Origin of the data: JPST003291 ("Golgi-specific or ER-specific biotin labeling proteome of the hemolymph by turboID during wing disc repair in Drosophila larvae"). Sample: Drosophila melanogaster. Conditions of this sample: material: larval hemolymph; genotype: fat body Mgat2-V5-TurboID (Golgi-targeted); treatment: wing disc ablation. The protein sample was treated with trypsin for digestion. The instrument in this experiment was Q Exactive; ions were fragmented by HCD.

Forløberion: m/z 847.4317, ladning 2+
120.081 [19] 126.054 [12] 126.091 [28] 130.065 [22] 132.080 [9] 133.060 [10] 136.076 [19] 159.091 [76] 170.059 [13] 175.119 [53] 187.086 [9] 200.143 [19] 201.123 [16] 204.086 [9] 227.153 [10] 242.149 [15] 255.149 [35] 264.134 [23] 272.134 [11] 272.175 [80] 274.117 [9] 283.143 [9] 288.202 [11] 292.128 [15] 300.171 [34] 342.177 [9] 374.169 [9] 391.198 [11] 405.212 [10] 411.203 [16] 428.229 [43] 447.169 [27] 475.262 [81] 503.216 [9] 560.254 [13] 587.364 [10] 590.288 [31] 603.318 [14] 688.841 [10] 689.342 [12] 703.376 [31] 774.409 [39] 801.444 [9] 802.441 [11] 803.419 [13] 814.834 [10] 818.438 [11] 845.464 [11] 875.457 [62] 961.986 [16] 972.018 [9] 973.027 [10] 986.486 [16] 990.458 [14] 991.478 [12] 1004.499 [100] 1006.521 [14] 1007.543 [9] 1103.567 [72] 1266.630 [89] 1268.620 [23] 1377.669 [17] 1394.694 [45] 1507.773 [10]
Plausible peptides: {"WLQYVETALDSVNR": "very high, 99%"}
Elemental formula: C76H116N20O24; Calculated mass: 1692.8471 Da; Mass error: +1.0 ppm; Backbone bonds with an ion: 11 of 13; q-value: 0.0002; Measured neutral mass: 1692.849 Da
Matched peaks:
- 1004.50: y(9)
- 1266.63: y(11)
- 475.26: y(4)
- 272.18: a(2)
- 159.09: immonium W
- 1103.57: y(10)
- 875.46: y(8)
- 175.12: y(1)
- 1394.69: y(12)
- 428.23: b(3)
- 774.41: y(7)
- 300.17: b(2)
- 590.29: y(5)
- 703.38: y(6)
- 264.13: int. QY-CO
- 136.08: immonium Y
- 1377.67: y(12)-NH3
- 986.49: y(9)-H2O
- 411.20: b(3)-NH3
- 242.15: int. LQ
- 292.13: int. QY
- 991.48: b(8)
- 689.34: y(12)-H2O^2 isotope
- 272.13: y(2)-NH3
- 391.20: int. QYV
- 688.84: y(12)-H2O^2
- 405.21: int. LQY
- 1507.77: y(13)